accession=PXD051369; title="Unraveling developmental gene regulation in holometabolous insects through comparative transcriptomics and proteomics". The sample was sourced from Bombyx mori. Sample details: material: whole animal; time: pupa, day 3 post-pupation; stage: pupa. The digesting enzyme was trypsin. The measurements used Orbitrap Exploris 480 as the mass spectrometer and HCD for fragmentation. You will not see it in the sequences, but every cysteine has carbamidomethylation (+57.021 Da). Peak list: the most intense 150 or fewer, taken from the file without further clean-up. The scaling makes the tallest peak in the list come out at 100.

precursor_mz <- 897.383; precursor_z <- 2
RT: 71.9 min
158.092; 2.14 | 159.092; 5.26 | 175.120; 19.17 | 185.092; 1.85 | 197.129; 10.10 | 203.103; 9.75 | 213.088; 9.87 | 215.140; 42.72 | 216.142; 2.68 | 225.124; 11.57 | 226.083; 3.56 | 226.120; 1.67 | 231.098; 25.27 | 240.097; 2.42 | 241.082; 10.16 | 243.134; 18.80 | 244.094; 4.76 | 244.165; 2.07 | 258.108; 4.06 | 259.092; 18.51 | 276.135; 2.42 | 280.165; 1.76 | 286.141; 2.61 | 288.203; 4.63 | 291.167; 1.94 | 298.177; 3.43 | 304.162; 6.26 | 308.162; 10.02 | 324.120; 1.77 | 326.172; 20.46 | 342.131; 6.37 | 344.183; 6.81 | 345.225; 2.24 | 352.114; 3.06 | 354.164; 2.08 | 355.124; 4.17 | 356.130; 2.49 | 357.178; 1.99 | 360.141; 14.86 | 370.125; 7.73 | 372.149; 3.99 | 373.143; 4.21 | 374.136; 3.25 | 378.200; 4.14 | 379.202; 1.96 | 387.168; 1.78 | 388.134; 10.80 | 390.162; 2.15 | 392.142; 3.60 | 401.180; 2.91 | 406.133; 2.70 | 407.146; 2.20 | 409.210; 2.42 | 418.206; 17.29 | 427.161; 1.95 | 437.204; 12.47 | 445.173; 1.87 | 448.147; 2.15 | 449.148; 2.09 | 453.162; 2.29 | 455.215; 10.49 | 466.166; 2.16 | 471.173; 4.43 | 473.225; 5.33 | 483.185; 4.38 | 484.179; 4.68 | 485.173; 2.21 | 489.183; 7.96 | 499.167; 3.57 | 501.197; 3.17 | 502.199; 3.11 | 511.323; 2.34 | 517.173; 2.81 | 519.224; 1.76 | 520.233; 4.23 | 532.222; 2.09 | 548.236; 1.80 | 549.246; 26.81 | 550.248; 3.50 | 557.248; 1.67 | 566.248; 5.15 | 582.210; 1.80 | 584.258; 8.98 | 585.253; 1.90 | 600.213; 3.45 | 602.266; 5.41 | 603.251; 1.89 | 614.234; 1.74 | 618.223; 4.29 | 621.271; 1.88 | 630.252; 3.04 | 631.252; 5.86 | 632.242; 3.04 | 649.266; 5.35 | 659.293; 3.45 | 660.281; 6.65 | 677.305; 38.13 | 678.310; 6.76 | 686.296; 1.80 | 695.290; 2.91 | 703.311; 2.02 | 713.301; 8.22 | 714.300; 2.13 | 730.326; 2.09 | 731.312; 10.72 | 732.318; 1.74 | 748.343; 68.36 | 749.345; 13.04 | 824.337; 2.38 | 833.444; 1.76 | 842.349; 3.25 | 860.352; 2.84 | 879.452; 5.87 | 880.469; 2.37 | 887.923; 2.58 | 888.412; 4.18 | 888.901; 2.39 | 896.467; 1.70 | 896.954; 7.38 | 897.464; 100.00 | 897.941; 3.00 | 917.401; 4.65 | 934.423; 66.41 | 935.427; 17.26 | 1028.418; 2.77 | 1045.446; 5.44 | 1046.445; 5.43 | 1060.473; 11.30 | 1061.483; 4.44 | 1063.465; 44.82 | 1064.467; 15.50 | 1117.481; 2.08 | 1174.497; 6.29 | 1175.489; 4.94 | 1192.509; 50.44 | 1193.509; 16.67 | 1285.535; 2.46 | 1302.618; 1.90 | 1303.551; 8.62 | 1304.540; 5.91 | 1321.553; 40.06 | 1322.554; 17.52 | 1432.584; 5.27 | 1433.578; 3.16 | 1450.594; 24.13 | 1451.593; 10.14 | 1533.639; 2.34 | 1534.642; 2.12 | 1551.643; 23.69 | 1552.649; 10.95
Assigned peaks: 175.120 [y1 +R], 304.162 [y2 +E], 418.206 [y3 +N], 549.246 [y4 +M], 677.305 [y5 +Q], 748.343 [y6 +A], 934.423 [y7 +W], 1063.465 [y8 +E], 1192.509 [y9 +E], 1321.553 [y10 +E], 1450.594 [y11 +E], 1551.643 [y12 +T], 243.134 [b2 +EL], 344.183 [b3 +T], 473.225 [b4 +E], 602.266 [b5 +E], 731.312 [b6 +E], 860.352 [b7 +E], 1117.481 [b9 +WA], 158.092 [y1-NH3], 401.180 [y3-NH3], 532.222 [y4-NH3], 659.293 [y5-H2O], 660.281 [y5-NH3], 730.326 [y6-H2O], 917.401 [y7-NH3], 1045.446 [y8-H2O], 1174.497 [y9-H2O], 1303.551 [y10-H2O], 1432.584 [y11-H2O], 1533.639 [y12-H2O], 225.124 [b2-H2O], 326.172 [b3-H2O], 455.215 [b4-H2O], 584.258 [b5-H2O], 713.301 [b6-H2O], 842.349 [b7-H2O], 1028.418 [b8-H2O], 215.140 [a2], 203.103 [TE-CO internal], 213.088 [TE-H2O internal], 226.083 [NE-H2O internal], 231.098 [TE internal], 241.082 [EE-H2O internal], 244.094 [NE internal], 259.092 [EE internal], 342.131 [TEE-H2O internal], 360.141 [TEE internal], 370.125 [EEE-H2O internal], 387.168 [EWA internal], 388.134 [EEE internal], 427.161 [EEW-H2O internal], 445.173 [EEW internal], 489.183 [TEEE internal], 159.092 [imm. W], 216.142 [a2+i], 550.248 [y4+i], 678.310 [y5+i], 714.300 [b6-H2O+i], 732.318 [b6+i], 749.345 [y6+i], 935.427 [y7+i], 1046.445 [y8-H2O+i], 1064.467 [y8+i], 1193.509 [y9+i], 1322.554 [y10+i], 1433.578 [y11-H2O+i], 1451.593 [y11+i], 1534.642 [y12-H2O+i], 1552.649 [y12+i]
Suggested sequence: ELTEEEEWAQMNER 99%
Mods: none
Formula: C74H112N20O30S
Calculated mass: 1792.7574 Da
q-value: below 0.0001
From protein: Uncharacterized protein (A0A8R1WHV7)
Residues: 195-208
Protein's organism: Bombyx mori
Precursor neutral mass: 1792.751 Da
Order not shown by the fragments: E1-L2